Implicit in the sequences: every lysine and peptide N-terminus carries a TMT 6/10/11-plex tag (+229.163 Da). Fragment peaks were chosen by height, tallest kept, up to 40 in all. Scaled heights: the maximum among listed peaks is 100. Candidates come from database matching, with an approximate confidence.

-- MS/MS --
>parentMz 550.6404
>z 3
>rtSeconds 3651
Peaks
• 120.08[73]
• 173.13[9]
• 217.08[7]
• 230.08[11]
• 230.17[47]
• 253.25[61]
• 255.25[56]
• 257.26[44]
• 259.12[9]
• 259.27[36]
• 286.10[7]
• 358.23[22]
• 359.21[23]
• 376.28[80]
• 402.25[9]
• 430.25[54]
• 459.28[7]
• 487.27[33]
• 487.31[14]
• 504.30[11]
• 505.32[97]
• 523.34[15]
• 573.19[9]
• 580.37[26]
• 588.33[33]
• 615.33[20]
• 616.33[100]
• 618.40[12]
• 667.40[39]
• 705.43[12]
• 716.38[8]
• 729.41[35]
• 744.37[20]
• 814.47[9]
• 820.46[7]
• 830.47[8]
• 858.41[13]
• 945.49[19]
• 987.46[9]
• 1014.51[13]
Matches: {"EAWLTDSIEK": "fairly confident"}
Molecular formula: C69[13C]8H122N14[15N]2O23 | Mass error: -5.1 ppm | Backbone bonds with an ion: 9 of 9 | From protein: Poly [ADP-ribose] polymerase (KIW84_074439, A0A9D4VTX5) | Location: 255-264 | Measured neutral mass: 1648.899 Da | Residues the ladder does not order: none
Peak annotations:
376.28	y1
505.32	y2
618.40	y3
705.43	y4
820.46	y5
359.21	b1
430.25	b2
616.33	b3
729.41	b4
945.49	b6
487.31	y2-H2O
1014.51	b7-H2O
402.25	a2
588.33	a3
217.08	TD internal
230.17	cleaved tag

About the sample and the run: Sample organism: Lathyrus oleraceus subsp. oleraceus. The sample: material: seed protein isolate. The proteins were cleaved with trypsin. Acquisition instrument: Q Exactive.